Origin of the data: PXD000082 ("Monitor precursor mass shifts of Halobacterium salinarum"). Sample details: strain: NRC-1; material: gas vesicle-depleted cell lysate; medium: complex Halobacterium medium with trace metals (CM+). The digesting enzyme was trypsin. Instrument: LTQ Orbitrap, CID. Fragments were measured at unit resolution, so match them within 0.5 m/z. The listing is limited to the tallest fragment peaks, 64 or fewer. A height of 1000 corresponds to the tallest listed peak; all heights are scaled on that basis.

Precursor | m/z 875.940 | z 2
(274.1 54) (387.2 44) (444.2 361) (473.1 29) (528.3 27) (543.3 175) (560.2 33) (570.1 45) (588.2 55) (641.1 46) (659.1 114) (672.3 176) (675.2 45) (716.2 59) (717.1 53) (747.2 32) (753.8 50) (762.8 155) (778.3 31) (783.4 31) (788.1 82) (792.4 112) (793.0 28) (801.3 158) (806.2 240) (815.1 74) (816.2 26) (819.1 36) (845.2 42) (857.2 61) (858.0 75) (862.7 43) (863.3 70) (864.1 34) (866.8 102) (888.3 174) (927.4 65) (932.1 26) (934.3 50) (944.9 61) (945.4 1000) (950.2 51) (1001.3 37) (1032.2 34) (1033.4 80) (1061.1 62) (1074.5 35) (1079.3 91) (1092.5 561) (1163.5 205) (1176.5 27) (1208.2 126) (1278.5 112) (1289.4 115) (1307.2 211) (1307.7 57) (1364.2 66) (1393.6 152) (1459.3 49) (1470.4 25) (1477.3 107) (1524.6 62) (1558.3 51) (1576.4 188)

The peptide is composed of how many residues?
16 amino acid residues.

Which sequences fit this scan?
LLMDDAFGSEEVGLVR
ID confidence: high

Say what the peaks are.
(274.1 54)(y2) (387.2 44)(y3) (444.2 361)(y4) (473.1 29)(b4) (528.3 27)(n/a) (543.3 175)(y5) (560.2 33)(a5) (570.1 45)(b5-H2O) (588.2 55)(b5) (641.1 46)(b6-H2O) (659.1 114)(b6) (672.3 176)(y6) (675.2 45)(n/a) (716.2 59)(n/a) (717.1 53)(n/a) (747.2 32)(n/a) (753.8 50)(n/a) (762.8 155)(y14++) (778.3 31)(a7) (783.4 31)(y7-H2O) (788.1 82)(b7-H2O) (792.4 112)(n/a) (793.0 28)(n/a) (801.3 158)(y7) (806.2 240)(b7) (815.1 74)(n/a) (816.2 26)(n/a) (819.1 36)(n/a) (845.2 42)(b8-H2O) (857.2 61)(n/a) (858.0 75)(n/a) (862.7 43)(n/a) (863.3 70)(b8) (864.1 34)(b8 iso1) (866.8 102)(precursor-H2O++) (888.3 174)(y8) (927.4 65)(y9-H2O) (932.1 26)(n/a) (934.3 50)(n/a) (944.9 61)(n/a) (945.4 1000)(y9) (950.2 51)(b9) (1001.3 37)(n/a) (1032.2 34)(n/a) (1033.4 80)(n/a) (1061.1 62)(n/a) (1074.5 35)(y10-H2O) (1079.3 91)(b10) (1092.5 561)(y10) (1163.5 205)(y11) (1176.5 27)(n/a) (1208.2 126)(b11) (1278.5 112)(y12) (1289.4 115)(b12-H2O) (1307.2 211)(b12) (1307.7 57)(n/a) (1364.2 66)(n/a) (1393.6 152)(y13) (1459.3 49)(n/a) (1470.4 25)(n/a) (1477.3 107)(b14) (1524.6 62)(y14) (1558.3 51)(n/a) (1576.4 188)(b15)

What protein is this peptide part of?
Arginine deiminase (arcA, B0R9X5, Halobacterium salinarum), residues 299 to 314.